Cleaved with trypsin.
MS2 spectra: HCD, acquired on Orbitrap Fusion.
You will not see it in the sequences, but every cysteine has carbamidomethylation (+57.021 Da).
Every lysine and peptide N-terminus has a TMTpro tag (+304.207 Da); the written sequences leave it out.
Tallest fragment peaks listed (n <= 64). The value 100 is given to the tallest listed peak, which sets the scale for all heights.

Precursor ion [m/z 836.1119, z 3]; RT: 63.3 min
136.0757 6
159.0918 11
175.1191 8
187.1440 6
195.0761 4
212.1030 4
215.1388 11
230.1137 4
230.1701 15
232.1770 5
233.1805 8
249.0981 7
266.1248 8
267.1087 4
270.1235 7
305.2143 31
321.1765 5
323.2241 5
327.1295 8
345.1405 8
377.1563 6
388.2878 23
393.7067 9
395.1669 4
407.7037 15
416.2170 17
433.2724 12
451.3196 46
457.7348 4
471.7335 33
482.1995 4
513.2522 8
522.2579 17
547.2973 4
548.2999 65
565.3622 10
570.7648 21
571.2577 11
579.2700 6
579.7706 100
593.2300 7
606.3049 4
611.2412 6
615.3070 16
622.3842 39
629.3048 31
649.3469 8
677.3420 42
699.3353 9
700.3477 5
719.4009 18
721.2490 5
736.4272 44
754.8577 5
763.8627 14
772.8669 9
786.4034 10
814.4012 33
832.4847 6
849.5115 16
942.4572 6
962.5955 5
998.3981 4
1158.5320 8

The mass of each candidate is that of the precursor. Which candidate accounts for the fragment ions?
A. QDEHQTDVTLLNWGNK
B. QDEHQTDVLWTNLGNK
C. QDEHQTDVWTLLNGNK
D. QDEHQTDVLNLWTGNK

C
Number of matched b and y ions: 14 for A, 15 for B, 18 for C and 14 for D.

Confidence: firm
Fragment assignments:
- 451.3196: y1
- 565.3622: y2
- 622.3842: y3
- 736.4272: y4
- 849.5115: y5
- 962.5955: y6
- 433.2724: b1
- 548.2999: b2
- 677.3420: b3
- 814.4012: b4
- 407.7037: b4^2
- 942.4572: b5
- 471.7335: b5^2
- 522.2579: b6^2
- 1158.5320: b7
- 579.7706: b7^2
- 629.3048: b8^2
- 772.8669: b10^2
- 719.4009: y4-NH3
- 832.4847: y5-NH3
- 513.2522: b6-H2O^2
- 570.7648: b7-H2O^2
- 571.2577: b7-NH3^2
- 763.8627: b10-H2O^2
- 649.3469: a3
- 786.4034: a4
- 187.1440: internal TL-CO
- 212.1030: internal QT-H2O
- 215.1388: internal TL
- 230.1137: internal QT
- 249.0981: internal EH-H2O
- 266.1248: internal HQ
- 267.1087: internal EH
- 327.1295: internal QTD-H2O
- 345.1405: internal QTD
- 377.1563: internal EHQ-H2O
- 395.1669: internal EHQ
- 482.1995: internal HQTD
- 159.0918: immonium W
- 305.2143: whole tag